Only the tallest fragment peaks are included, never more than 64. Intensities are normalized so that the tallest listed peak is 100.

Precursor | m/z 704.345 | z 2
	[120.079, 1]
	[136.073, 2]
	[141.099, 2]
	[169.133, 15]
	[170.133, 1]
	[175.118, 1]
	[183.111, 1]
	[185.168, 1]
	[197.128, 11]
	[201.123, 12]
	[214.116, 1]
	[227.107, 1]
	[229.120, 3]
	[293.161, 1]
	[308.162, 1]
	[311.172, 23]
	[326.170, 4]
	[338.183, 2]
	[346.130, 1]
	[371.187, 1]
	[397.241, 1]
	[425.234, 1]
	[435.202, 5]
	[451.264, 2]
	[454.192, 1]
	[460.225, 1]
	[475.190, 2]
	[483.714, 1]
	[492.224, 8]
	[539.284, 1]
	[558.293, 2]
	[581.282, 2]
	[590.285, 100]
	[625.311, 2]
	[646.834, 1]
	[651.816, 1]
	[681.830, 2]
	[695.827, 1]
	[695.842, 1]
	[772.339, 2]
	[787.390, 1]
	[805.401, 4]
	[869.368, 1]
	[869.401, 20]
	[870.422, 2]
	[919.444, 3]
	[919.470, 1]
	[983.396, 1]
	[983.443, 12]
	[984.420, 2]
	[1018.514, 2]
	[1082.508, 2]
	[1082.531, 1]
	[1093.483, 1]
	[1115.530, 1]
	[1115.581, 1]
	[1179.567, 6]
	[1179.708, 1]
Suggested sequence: DIPVNPM(+15.99)C(+71.04)IYR
Match confidence: 0.90
Mods: oxidation on M7 and propionamide on C8; Molecular formula: C61H98N16O18S2; Bonds covered: 10 of 10; Precursor neutral mass: 1406.675 Da; Order not fixed by the main ion series: none
Fragment ions:
	[120.079, 1] ?
	[136.073, 2] imm(Y)
	[141.099, 2] ?
	[169.133, 15] int. PV-CO
	[170.133, 1] ?
	[175.118, 1] y1
	[183.111, 1] ?
	[185.168, 1] ?
	[197.128, 11] int. PV
	[201.123, 12] a2
	[214.116, 1] int. VN
	[227.107, 1] ?
	[229.120, 3] b2
	[293.161, 1] ?
	[308.162, 1] b3-H2O
	[311.172, 23] int. PVN
	[326.170, 4] b3
	[338.183, 2] y2
	[346.130, 1] ?
	[371.187, 1] ?
	[397.241, 1] a4
	[425.234, 1] b4
	[435.202, 5] y6++
	[451.264, 2] y3
	[454.192, 1] ?
	[460.225, 1] y7-CH4SO++
	[475.190, 2] ?
	[483.714, 1] y7-NH3++
	[492.224, 8] y7++
	[539.284, 1] b5
	[558.293, 2] ?
	[581.282, 2] ?
	[590.285, 100] y9++
	[625.311, 2] y4
	[646.834, 1] y10++
	[651.816, 1] ?
	[681.830, 2] ?
	[695.827, 1] precursor-NH3++
	[695.842, 1] ?
	[772.339, 2] y5
	[787.390, 1] ?
	[805.401, 4] y6-CH4SO
	[869.368, 1] ?
	[869.401, 20] y6
	[870.422, 2] ?
	[919.444, 3] y7-CH4SO
	[919.470, 1] ?
	[983.396, 1] ?
	[983.443, 12] y7
	[984.420, 2] ?
	[1018.514, 2] y8-CH4SO
	[1082.508, 2] y8
	[1082.531, 1] ?
	[1093.483, 1] ?
	[1115.530, 1] ?
	[1115.581, 1] ?
	[1179.567, 6] y9
	[1179.708, 1] ?

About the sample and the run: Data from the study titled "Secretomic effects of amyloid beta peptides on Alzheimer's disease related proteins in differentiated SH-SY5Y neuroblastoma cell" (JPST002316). In terms of species, the sample is from Homo sapiens. Conditions of this sample: strain: SH-SY5Y; material: culture medium (secretome); differentiation: retinoic acid and BDNF; dose: 100 µg/mL; medium: DMEM with 10% FBS; method: nanoLC ZenoTOF 7600 DDA. Proteins were subjected to digestion with trypsin. Dissociation method: HCD.